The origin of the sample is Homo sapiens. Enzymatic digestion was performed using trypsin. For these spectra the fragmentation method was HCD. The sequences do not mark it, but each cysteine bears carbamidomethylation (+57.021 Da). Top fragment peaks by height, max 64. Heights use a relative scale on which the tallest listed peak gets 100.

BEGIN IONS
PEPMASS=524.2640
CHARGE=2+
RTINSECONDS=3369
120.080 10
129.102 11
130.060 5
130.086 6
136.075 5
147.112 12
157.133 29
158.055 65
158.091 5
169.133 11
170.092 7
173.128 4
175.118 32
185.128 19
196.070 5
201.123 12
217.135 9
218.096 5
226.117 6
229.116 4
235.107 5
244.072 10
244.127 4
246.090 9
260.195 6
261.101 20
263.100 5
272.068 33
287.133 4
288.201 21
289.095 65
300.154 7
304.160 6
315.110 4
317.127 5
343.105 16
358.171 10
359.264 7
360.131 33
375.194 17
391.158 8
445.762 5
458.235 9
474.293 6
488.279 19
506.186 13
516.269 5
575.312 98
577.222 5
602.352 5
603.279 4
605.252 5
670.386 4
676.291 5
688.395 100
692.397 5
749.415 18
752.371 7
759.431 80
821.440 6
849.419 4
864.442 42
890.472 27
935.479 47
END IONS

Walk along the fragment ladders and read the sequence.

From precursor m/z 524.2640 and charge 2+, the neutral mass comes to 1046.513 Da.

Start at 19.018 (water plus a proton) and follow the y series from the C-terminus:
y1 175.118: +156.100 = R
y2 304.160: +129.042 = E
y3 375.194: +71.034 = A
y4 488.279: +113.085 = L/I
y5 575.312: +87.033 = S
y6 688.395: +113.083 = L/I
y7 759.431: +71.036 = A
y8 890.472: +131.041 = M
How far from the last y ion to MH+? 157.05 = N with the terminal +43.01

From a start of one proton (1.007), the b ions read from the N-terminal end:
b1 158.055: +157.048 = N with the terminal +43.01
b2 289.095: +131.040 = M
b3 360.131: +71.036 = A

The matching peptide is [+43.0058]-NMALSIAER; 1046.518 Da is its calculated mass. Caveat: nothing in these steps tells L from I.

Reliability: 0.99
Labelled peaks: 130.06 (a1+) | 157.13 (internal-AL-CO) | 158.06 (b1+) | 158.09 (y1-NH3+) | 173.13 (internal-LS-CO) | 175.12 (y1+) | 185.13 (internal-AL) | 201.12 (internal-LS) | 261.10 (a2+) | 272.07 (b2-NH3+) | 287.13 (y2-NH3+) | 289.10 (b2+) | 304.16 (y2+) | 343.11 (b3-NH3+) | 358.17 (y3-NH3+) | 360.13 (b3+) | 375.19 (y3+) | 488.28 (y4+) | 575.31 (y5+) | 670.39 (y6-H2O+) | 688.40 (y6+) | 759.43 (y7+) | 890.47 (y8+)